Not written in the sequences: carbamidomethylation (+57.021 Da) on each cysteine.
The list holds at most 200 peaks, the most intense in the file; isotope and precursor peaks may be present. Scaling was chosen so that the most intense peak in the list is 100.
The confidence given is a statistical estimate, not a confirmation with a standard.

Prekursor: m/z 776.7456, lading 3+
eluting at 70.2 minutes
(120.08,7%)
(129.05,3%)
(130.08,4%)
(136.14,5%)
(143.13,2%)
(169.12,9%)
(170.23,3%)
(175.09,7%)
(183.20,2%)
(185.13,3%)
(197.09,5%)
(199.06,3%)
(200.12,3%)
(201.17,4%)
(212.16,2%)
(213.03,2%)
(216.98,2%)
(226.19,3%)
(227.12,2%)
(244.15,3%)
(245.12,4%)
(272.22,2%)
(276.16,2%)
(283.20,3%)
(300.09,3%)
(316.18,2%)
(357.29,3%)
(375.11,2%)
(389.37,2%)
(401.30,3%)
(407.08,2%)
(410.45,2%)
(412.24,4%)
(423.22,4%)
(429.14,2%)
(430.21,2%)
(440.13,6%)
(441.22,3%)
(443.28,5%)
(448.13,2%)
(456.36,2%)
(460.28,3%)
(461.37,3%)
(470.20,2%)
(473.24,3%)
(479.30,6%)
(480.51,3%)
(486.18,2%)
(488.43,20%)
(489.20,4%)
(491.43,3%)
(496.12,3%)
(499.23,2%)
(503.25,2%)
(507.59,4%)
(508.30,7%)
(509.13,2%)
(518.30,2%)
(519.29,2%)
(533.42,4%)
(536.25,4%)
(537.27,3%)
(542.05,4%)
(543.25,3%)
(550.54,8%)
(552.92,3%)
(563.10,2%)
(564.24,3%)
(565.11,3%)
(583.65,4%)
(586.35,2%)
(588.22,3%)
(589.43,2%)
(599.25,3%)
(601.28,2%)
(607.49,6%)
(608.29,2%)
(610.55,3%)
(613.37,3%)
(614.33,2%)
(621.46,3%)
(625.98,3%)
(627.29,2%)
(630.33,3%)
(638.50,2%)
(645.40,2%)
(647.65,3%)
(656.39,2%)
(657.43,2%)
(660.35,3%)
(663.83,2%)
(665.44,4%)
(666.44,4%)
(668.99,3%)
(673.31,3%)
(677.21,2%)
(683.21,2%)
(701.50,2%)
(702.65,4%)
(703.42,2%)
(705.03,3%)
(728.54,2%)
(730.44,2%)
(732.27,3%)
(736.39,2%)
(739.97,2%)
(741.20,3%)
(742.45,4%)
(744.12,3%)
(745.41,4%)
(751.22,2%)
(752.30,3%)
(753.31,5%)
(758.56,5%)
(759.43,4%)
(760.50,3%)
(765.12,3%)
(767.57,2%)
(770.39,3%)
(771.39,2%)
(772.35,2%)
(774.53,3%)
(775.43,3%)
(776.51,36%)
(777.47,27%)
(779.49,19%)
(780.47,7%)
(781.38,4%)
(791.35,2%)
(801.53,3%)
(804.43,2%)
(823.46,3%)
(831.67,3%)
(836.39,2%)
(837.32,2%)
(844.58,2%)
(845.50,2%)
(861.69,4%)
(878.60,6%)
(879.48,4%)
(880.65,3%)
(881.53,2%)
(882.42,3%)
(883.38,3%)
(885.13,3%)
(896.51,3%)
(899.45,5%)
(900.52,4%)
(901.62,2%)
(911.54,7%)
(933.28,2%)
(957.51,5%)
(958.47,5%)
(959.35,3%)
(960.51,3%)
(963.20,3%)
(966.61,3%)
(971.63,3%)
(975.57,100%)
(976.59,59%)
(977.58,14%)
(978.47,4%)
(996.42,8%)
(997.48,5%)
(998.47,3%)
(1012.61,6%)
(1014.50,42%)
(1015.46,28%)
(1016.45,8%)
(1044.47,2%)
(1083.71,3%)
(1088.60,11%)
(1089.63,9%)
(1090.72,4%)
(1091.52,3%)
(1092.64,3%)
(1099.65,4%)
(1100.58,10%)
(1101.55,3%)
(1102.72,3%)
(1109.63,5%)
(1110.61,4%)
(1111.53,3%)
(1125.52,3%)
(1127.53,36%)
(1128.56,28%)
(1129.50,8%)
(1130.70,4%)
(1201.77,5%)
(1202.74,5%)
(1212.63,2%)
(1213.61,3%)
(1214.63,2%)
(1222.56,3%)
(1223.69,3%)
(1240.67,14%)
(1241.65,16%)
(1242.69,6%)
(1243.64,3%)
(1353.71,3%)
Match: ELVHQYEDIIIPVNELFTR
Est. probability: 99%
Modifications: none | Molecular formula: C107H166N26O32 | Monoisotopic mass: 2327.2161 Da | Mass error: -0.5 ppm | Matched intensity: 40% | Backbone bonds with an ion: 11 of 18 | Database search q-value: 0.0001 | Neutral mass: 2327.215 Da | Residues whose order the peaks leave open: L2-H4, Q5-Y6, E15-R19
Fragment ions: 120.08: immonium F, 136.14: immonium Y, 479.30: b4, 488.43: y8 2+, 665.44: y5, 770.39: b6, 779.49: y6, 780.47: y6 13C, 878.60: y7, 879.48: y7 13C, 899.45: b7, 975.57: y8, 976.59: y8 13C, 996.42: b8-H2O, 1014.50: b8, 1015.46: b8 13C, 1088.60: y9, 1089.63: y9 13C, 1100.58: y18 2+, 1127.53: b9, 1128.56: b9 13C, 1201.77: y10, 1240.67: b10, 1353.71: b11

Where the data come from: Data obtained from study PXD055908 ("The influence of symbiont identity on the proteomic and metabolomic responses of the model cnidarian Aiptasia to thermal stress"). Sample origin: Exaiptasia diaphana. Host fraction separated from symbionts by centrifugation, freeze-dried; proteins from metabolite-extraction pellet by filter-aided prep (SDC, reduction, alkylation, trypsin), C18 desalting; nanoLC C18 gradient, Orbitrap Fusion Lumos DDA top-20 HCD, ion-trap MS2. Recorded for this sample: material: host tissue fraction (symbionts removed). Cleavage enzyme: trypsin. These are HCD spectra acquired on Orbitrap Fusion Lumos. Fragments were measured at unit resolution, so match them within 0.5 m/z.